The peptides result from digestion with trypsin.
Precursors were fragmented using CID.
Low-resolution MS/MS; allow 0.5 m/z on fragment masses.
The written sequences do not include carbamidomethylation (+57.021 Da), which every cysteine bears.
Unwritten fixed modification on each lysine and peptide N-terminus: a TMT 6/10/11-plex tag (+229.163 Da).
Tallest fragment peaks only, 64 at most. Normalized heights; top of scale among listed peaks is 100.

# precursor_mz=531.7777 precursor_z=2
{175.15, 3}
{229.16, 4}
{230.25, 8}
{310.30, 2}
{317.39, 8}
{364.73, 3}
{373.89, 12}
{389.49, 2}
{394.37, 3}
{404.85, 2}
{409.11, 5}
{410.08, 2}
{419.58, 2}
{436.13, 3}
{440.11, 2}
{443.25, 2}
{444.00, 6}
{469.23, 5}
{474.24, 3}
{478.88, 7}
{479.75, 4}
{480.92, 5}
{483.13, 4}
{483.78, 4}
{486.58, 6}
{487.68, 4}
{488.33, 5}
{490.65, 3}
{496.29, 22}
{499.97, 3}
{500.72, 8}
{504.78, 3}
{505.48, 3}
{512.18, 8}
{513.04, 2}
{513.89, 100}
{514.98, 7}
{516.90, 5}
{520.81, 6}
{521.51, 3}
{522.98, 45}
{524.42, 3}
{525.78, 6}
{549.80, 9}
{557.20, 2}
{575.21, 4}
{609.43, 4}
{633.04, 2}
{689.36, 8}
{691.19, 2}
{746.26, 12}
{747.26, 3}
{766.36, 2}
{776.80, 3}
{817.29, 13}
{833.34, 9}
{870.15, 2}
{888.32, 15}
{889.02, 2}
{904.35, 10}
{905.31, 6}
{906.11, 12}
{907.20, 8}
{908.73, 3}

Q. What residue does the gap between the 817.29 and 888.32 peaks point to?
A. gap=71.03; residue=alanine (A); residue mass=71.04

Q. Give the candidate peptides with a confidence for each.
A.
#1 SGGGSGGGAAR (0.99)

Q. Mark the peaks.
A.
175.15,y1+
522.98,precursor-H2O++
689.36,y9+ or b7+
746.26,y10+ or b8+
817.29,b9+
888.32,b10+

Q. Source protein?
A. Calcium-dependent secretion activator 2 (Cadps2, Q8BYR5), residues 48 to 58.